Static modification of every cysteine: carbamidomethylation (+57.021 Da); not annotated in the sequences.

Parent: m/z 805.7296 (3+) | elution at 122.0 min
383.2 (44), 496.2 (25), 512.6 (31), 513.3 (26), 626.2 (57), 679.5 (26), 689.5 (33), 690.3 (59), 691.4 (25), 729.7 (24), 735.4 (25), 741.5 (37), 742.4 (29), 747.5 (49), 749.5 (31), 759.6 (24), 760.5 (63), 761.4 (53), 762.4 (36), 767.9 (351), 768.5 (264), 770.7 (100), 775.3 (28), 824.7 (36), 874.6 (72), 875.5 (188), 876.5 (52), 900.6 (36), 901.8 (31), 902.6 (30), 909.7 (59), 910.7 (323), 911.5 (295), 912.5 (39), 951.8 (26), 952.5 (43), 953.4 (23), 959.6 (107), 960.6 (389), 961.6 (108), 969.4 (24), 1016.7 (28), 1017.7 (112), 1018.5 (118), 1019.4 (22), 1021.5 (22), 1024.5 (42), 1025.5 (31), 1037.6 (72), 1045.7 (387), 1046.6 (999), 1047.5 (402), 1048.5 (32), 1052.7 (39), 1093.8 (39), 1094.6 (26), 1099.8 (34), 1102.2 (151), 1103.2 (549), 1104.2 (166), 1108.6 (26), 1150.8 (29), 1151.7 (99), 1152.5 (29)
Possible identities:
* LPIGDVATQYFADR[Label:13C(6)]DMFCAGR[Label:13C(6)] (0.99)
Calculated mass: 2414.1550 Da
Explained intensity: 46%
Cleavages seen: 10 of 20
Identified fragments: 747.5 is y6 | 1024.5 is y8 | 875.5 is y14(2+) | 910.7 is y15(2+) | 960.6 is y16(2+) | 1017.7 is y17(2+) | 1046.6 is y18(2+) | 1103.2 is y19(2+) | 1151.7 is y20(2+) | 496.2 is b5 | 900.6 is b16(2+) | 768.5 is b14-18(2+) | 1025.5 is y8+i

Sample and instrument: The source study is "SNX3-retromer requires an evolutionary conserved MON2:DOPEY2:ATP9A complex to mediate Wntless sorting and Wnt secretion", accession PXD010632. This sample is of Homo sapiens origin. Experimental condition: strain: RPE-1; material: cell lysate; extract: GFP nanotrap immunoprecipitation; silac channels: GFP (light), GFP-SNX3 (medium), GFP-SNX12 (heavy). Protein digestion was performed with trypsin. Recorded with CID fragmentation (instrument: LTQ Orbitrap Velos). Fragment tolerance: 0.5 m/z.